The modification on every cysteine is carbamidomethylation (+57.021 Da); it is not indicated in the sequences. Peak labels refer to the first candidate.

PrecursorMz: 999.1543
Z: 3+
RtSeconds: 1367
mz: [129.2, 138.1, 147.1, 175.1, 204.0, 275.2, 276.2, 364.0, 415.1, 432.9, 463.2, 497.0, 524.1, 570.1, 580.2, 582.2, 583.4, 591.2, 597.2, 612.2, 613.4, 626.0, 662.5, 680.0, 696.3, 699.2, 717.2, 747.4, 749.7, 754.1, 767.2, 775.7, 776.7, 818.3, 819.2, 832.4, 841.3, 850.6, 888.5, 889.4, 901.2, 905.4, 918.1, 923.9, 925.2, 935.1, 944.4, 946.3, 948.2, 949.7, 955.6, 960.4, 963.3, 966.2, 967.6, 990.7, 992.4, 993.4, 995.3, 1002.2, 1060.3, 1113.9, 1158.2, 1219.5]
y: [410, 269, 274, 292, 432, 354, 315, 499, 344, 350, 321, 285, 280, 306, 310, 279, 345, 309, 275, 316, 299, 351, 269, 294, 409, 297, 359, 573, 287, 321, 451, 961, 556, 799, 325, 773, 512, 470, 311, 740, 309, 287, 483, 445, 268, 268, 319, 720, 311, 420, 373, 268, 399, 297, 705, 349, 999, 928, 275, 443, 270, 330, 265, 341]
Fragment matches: 147.1: y1 | 275.2: y2 | 138.1: y2^2 | 747.4: y6 | 905.4: y8 | 992.4: y9 | 497.0: y9^2 | 1219.5: y11 | 923.9: y24^3 | 524.1: b4 | 775.7: b13^2 | 832.4: b14^2 | 889.4: b15^2 | 946.3: b16^2 | 995.3: b8-H2O
Sequence: ILHCENMDLHETGLINISGTIDEDKK, 99%
Modified residues: only the fixed ones
Chemical formula: C126H207N35O45S2
Precursor mass error: -0.5 ppm
Backbone bonds with an ion: 11 of 25
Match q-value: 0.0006
Protein: Integrator complex subunit 3 (IntS3, Q7PLS8)
Location: 504-529
Protein's organism: Drosophila melanogaster
Measured neutral mass: 2994.441 Da
Order not fixed by the main ion series: H3-C4, E5-G13, G19-T20, I21-D24

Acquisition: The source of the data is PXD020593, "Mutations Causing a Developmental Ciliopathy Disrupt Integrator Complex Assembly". Organisms in this study: Drosophila melanogaster and Homo sapiens. Protein cleavage by trypsin. Instrument used: Orbitrap Fusion. Expect fragment mass errors of up to 0.5 m/z.